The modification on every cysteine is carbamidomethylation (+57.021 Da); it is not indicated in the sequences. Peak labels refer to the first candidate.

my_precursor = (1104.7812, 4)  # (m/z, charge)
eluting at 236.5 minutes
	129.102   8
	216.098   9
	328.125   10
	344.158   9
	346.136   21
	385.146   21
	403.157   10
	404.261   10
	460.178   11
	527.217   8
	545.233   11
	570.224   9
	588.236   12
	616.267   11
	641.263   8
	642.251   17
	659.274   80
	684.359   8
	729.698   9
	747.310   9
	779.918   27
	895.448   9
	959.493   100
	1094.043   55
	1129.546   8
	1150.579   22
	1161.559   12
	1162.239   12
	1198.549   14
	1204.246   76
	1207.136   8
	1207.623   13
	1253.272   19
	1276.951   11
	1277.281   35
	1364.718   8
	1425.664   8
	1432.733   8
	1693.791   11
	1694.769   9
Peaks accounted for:
mz,ion
404.261,y3
779.918,y14 2+
959.493,y17 2+
1094.043,y20 2+
729.698,y20 3+
1150.579,y21 2+
1207.136,y22 2+
1432.733,y25 2+
1204.246,y31 3+
1253.272,y32 3+
1276.951,y33 3+
346.136,b3
403.157,b4
460.178,b5
588.236,b6
659.274,b7
129.102,y1-H2O
328.125,b3-H2O
385.146,b4-H2O
570.224,b6-H2O
641.263,b7-H2O
642.251,b7-NH3
216.098,internal NT
344.158,internal TGGQ
747.310,internal PQCVFD
1277.281,y33 3+ iso1
Match: [+43.0058]-SNTGGQAFPQCVFDHWQILPGDPFDNSSRPSQVVAETRK [90%]
PTMs: carbamylation on the N-terminus
Monoisotopic mass: 4415.0778 Da
Precursor mass error: +4.1 ppm
Intensity explained: 81%
Cleavages seen: 13 of 38
Organism: Homo sapiens
Measured neutral mass: 4415.096 Da

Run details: The sample originates from Homo sapiens. Sample details: material: cell line; strain: KURAMOCHI. Digested with trypsin. The fragmentation method was HCD.